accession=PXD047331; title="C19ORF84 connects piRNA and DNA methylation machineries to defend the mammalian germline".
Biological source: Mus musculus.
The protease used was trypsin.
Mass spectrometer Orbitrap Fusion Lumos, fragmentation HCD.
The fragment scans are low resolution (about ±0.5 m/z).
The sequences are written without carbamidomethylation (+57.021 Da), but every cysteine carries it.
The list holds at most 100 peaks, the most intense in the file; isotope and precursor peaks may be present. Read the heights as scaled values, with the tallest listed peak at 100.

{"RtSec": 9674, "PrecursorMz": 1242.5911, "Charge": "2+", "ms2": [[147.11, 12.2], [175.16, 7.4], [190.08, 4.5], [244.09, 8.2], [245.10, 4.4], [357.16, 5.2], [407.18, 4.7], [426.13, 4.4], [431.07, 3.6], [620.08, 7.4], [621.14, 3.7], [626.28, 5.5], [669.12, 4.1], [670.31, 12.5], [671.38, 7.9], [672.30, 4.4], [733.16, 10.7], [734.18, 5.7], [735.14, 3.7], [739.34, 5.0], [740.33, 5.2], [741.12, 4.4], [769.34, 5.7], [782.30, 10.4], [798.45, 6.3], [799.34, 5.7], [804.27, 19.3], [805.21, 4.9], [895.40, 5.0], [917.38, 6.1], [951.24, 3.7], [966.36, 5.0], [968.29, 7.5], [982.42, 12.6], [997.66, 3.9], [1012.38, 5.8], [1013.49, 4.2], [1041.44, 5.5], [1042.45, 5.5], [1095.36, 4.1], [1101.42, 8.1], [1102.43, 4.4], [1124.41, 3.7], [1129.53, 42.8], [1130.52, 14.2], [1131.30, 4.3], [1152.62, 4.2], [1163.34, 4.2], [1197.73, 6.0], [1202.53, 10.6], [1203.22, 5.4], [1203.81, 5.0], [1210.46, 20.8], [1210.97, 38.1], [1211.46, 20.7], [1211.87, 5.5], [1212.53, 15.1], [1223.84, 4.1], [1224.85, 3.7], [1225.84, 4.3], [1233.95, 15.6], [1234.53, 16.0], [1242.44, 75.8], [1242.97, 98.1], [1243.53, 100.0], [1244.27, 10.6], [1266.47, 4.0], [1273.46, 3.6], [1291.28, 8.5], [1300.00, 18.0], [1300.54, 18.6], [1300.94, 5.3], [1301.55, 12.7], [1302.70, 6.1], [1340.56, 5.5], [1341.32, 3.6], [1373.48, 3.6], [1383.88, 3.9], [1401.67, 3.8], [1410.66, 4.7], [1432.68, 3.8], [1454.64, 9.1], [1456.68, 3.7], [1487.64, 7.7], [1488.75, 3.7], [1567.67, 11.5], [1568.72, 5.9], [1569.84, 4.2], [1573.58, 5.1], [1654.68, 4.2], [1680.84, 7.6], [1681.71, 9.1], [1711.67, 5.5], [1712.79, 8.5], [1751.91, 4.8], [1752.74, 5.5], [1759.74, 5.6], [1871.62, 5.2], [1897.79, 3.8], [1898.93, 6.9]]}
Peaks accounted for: 175.16 [y1] | 190.08 [b1] | 620.08 [b5] | 621.14 [b5 M+1] | 733.16 [b6] | 734.18 [b6 M+1] | 769.34 [y6] | 804.27 [b7] | 805.21 [b7 M+1] | 917.38 [b8] | 997.66 [y17^2] | 1212.53 [y10] | 1233.95 [p-H2O^2] | 1234.53 [p-NH3^2] | 1340.56 [y11] | 1454.64 [y12 or b13-H2O] | 1567.67 [y13] | 1680.84 [y14] | 1681.71 [y14 M+1] | 1751.91 [y15] | 1752.74 [y15 M+1]
Peptide matches:
  (ac)-M(ox)GEDELALLNQSINEFGDKFR | confident
Mods: acetylation on the N-terminus and oxidation on M1
Formula: C107H166N28O38S
Calculated mass: 2483.1639 Da
Precursor mass error: +1.5 ppm
Share of listed intensity explained: 18%
Taxon: Mus musculus
Order not shown by the fragments: G2-D4, L9-N10, S12-E15, F16-F20